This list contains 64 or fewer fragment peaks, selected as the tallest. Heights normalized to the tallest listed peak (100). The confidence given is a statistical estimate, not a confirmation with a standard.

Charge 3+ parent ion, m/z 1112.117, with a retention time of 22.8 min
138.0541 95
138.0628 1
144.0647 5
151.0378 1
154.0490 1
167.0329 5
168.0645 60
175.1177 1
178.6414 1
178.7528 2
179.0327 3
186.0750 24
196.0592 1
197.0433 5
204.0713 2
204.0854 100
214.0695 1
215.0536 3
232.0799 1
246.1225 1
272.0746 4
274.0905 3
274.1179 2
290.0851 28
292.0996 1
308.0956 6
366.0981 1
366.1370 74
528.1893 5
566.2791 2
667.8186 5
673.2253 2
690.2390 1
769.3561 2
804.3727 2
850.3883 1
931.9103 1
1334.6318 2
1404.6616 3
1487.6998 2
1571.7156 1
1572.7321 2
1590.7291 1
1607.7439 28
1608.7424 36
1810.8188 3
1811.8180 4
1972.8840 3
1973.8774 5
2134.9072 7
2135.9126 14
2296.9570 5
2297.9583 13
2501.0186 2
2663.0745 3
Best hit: not identified

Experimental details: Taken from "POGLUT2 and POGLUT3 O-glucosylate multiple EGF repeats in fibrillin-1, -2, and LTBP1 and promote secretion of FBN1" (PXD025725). Sample: Homo sapiens. Experimental condition: strain: HEK293T; material: recombinant protein purified from conditioned medium; genotype: wild type; protein: LTBP1. Enzyme: trypsin. For these measurements the instrument was Q Exactive and fragmentation was done by HCD.